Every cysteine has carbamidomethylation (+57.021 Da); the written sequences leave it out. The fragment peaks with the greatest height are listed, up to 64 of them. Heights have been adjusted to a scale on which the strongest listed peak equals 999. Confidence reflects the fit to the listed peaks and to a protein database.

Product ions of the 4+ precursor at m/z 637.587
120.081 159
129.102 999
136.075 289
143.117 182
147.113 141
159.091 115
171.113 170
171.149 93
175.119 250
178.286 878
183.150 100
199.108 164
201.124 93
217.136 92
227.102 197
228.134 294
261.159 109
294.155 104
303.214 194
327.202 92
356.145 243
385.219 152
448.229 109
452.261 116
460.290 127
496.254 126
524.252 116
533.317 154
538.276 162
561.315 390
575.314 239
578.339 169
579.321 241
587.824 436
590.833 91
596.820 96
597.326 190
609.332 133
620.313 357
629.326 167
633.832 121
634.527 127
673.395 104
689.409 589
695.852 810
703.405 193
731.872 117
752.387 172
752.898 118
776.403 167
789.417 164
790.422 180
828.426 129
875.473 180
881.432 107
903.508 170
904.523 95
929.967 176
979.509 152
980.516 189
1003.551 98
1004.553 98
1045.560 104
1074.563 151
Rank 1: RYAGLKPEELPTCESLKDTIAR
Confidence: very strong
Chemical formula: C110H183N31O36S
Theoretical neutral mass: 2546.3163 Da
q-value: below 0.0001
Protein match: Phosphoglycerate mutase 2 (Pgam2, O70250)
Organism: Mus musculus
Residues whose order the peaks leave open: R1-G4, P11-E14, S15-L16, T19-A21
What each peak is: 136.08 imm. Y, 175.12 y1, 356.15 int(PEE), 385.22 b7-NH3 2+, 448.23 b4, 452.26 y8 2+, 460.29 y4, 533.32 a5, 561.32 b5, 575.31 y5, 579.32 b10 2+, 620.31 y16 3+, 689.41 b6, 695.85 y12 2+, 703.41 y6, 752.39 y13 2+, 881.43 y15 2+, 903.51 y8, 929.97 y16 2+

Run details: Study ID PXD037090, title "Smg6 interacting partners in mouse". The sample under study is from Mus musculus. The sample: material: chromatoid body from testis; genotype: Smg6 germ-cell conditional knockout (Ngn3-Cre); extract: DDX4 immunoprecipitation (chromatoid body isolation). Protease: trypsin. Precursors were fragmented using HCD; instrument: LTQ Orbitrap Elite.